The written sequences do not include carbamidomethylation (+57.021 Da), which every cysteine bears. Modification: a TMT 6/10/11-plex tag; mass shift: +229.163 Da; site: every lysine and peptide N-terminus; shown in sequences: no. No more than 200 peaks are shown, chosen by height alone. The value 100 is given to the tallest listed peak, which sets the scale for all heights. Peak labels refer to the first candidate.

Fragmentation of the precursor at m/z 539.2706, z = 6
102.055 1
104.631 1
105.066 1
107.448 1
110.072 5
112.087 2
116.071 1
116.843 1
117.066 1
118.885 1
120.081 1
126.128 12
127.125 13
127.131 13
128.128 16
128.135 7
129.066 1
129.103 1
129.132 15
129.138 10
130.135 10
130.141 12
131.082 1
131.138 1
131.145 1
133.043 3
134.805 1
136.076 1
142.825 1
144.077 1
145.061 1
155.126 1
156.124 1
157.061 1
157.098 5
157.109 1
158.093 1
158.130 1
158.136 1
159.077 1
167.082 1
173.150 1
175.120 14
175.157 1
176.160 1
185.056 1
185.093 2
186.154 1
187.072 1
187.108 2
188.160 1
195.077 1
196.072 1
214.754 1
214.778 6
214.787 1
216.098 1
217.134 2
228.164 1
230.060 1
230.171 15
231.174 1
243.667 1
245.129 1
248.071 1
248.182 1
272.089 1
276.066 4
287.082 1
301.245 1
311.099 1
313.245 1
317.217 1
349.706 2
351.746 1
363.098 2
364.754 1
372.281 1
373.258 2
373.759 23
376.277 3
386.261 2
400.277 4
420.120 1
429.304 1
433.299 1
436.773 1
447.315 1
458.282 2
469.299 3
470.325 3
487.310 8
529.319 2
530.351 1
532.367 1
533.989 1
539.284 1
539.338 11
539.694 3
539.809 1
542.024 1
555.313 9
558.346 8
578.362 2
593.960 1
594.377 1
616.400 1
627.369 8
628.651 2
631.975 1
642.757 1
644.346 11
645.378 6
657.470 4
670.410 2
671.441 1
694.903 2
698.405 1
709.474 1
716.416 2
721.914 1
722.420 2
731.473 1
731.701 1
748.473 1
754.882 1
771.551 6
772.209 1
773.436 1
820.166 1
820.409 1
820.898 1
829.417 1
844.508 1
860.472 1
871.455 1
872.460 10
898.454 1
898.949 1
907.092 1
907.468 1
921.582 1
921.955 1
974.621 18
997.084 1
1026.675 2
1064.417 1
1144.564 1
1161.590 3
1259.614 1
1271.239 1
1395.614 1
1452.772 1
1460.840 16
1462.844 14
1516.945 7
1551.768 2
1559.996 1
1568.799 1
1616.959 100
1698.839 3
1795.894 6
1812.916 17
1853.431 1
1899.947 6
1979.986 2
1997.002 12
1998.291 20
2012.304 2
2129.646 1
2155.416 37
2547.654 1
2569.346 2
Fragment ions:
  110.072 Imm-H
  112.087 Imm-R-17
  120.081 Imm-F
  126.128 tag reporter
  127.125 tag reporter
  127.131 tag reporter
  128.128 tag reporter
  128.135 tag reporter
  129.132 tag reporter
  129.138 tag reporter
  130.135 tag reporter
  130.141 tag reporter
  131.138 tag reporter
  131.145 tag reporter
  133.043 Imm-C(cam)
  157.109 y1-18
  158.093 y1-17
  175.120 y1
  216.098 internal SAG
  230.171 whole tag
  231.174 whole tag iso1
  301.245 a1
  363.098 internal SCD
  372.281 a2
  400.277 b2
  420.120 internal GSCD
  469.299 b3-18
  487.310 b3
  530.351 a4
  555.313 y4
  558.346 b4
  627.369 b5-18
  645.378 b5
  698.405 b6-18
  716.416 b6
  773.436 b7
  860.472 b8
  898.454 y15-17^2+
  898.949 y15-17^2+ iso1
  1144.564 y10-17
  1161.590 y10
  1551.768 y13-17
  1568.799 y13
  1698.839 y14-17
  1795.894 y15-17
  1812.916 y15
  1899.947 y16
  1979.986 y17-17
  1997.002 y17
Peptide candidates:
1. VASASAGSCDVPSPFNHRPGSHLDSHRR, probability 90%
Modified residues: only the fixed ones
Chemical formula: C132[13C]4H213N46[15N]O43S
Explained intensity: 40%
Bond coverage: 14 of 27
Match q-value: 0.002
From protein: Drebrin (DBN1, Q16643)
Residues whose order the peaks leave open: V1-A2, C9-V11, P14-F15, N16-R18, P19-D24, S25-R27

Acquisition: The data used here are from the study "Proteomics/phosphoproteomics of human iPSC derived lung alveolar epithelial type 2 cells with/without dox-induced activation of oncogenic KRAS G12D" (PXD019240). Sample organism: Homo sapiens. Recorded for this sample: strain: iPSC line with NKX2-1 GFP and SFTPC tdTomato reporters; material: iPSC-derived alveolar epithelial type 2 cells; genotype: doxycycline-inducible KRAS G12D in AAVS1; extract: whole proteome; tmt mix: doxycycline vs vehicle. Proteolytic enzyme: trypsin. Instrument of acquisition: Q Exactive HF-X. Fragment peaks have been charge-reduced to 1+ wherever their charge could be determined.